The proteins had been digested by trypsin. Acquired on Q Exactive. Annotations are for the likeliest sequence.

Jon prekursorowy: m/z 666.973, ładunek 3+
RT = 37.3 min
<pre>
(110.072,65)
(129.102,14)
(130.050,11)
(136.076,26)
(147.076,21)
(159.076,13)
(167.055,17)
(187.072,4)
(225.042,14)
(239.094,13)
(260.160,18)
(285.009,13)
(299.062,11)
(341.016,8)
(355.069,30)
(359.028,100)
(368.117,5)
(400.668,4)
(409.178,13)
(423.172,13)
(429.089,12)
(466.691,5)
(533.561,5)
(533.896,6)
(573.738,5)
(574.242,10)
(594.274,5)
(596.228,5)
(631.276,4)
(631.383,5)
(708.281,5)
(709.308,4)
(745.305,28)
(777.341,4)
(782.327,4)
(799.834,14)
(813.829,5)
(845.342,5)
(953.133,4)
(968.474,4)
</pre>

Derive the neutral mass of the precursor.
The m/z less the proton mass (1.00728), all multiplied by 3, is 1997.897 Da.

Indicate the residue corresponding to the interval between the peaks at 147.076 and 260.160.
The gap equals 113.084 and corresponds to leucine or isoleucine (L/I), which has a residue mass of 113.084.

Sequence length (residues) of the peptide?
17 amino acid residues.

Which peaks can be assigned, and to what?
110.07 (H immonium), 745.31 (b13++), 136.08 (Y immonium), 147.08 (y1), 260.16 (y2), 423.17 (b7++), 159.08 (a2), 130.05 (y1-NH3), 708.28 (b6), 573.74 (b10++), 813.83 (b14++), 845.34 (b7), 368.12 (DDH internal), 466.69 (b8++), 187.07 (b2), 968.47 (y8)

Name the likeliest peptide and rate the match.
DAYKDDHSVDIDDHILQ - confident

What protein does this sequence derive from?
GPI anchored protein, putative (AFUB_066710, B0Y6F1, Aspergillus fumigatus), residues 243 to 259.